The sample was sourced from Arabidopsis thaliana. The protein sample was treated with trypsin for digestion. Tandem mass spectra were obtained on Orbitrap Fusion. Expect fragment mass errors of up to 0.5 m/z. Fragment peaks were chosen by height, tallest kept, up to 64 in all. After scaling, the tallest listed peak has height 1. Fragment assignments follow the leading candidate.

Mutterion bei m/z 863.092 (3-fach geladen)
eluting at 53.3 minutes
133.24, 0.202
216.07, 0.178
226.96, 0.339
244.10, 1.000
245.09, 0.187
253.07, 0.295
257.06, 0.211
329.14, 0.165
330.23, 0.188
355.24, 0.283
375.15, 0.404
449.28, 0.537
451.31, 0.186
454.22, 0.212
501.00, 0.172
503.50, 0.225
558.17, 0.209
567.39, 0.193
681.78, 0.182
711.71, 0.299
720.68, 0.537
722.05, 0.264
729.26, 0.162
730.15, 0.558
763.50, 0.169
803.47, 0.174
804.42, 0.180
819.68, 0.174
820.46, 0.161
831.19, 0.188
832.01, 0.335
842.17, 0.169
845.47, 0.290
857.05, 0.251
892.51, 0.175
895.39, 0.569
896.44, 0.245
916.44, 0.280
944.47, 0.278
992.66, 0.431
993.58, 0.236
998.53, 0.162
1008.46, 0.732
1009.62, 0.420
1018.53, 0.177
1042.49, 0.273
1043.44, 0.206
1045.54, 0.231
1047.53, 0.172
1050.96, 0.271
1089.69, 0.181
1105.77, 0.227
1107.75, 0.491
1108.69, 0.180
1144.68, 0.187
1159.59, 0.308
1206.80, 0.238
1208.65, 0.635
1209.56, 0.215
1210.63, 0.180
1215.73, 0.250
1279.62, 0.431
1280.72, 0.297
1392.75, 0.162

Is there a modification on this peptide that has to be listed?
Yes. To report: oxidation on M18.

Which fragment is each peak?
895.39 y8, 1008.46 y9, 1208.65 y11, 1279.62 y12, 1392.75 y13, 804.42 y15 2+, 1050.96 y19 2+, 244.10 b2, 375.15 b3, 992.66 b18 2+, 216.07 a2, 857.05 precursor-H2O 3+, 896.44 y8 M+1, 1009.62 y9 M+1, 1209.56 y11 M+1, 1280.72 y12 M+1

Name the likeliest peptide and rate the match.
{"DQMIDTYLNTLATVLGSM[Oxidation]EEAKK": 0.99}

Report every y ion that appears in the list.
y8, y9, y11, y12, y13, y15 and y19.

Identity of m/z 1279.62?
The peak at m/z 1279.62 is y12: the last 12 residues (ATVLGSMEEAKK), charge 1+.